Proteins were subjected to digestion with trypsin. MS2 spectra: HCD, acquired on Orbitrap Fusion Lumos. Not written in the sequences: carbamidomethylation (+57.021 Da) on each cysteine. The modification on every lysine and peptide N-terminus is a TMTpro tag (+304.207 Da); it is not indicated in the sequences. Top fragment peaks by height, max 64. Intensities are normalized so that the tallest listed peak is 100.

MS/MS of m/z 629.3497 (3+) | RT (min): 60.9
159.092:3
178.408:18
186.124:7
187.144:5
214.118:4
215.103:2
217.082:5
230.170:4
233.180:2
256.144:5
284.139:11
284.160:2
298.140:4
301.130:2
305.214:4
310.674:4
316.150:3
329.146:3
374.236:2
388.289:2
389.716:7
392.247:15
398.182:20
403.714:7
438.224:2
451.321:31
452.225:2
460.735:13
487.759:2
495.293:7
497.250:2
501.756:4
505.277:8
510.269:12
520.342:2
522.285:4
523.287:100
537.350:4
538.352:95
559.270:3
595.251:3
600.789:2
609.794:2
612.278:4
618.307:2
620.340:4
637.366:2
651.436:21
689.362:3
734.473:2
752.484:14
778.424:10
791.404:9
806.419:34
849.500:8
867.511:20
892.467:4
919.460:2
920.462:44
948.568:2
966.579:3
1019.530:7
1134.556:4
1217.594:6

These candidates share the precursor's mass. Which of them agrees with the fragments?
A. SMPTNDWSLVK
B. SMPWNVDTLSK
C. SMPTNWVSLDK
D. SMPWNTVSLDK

Option B: SMPWNVDTLSK. Ion matches (b and y): 4 for A, 13 for B, 4 for C and 7 for D.

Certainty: secure
Interpreted peaks:
imm W 159.092
internal-NV-CO 186.124
internal-NV 214.118
internal-VD 215.103
internal-DT 217.082
internal-PW-CO 256.144
internal-PW 284.139
internal-VDT-H2O 298.140
internal-WN 301.130
whole tag 305.214
internal-VDT 316.150
internal-NVD 329.146
b1 392.247
internal-PWN 398.182
y1 451.321
a2 495.293
internal-PWNV 497.250
b2-H2O 505.277
y2-H2O 520.342
b2 523.287
y2 538.352
internal-PWNVD 612.278
b3 620.340
y3 651.436
y4-H2O 734.473
y4 752.484
a4 778.424
b4 806.419
y5-H2O 849.500
y5 867.511
a5 892.467
b5 920.462
y6-H2O 948.568
y6 966.579
b6 1019.530
b7 1134.556
b8-H2O 1217.594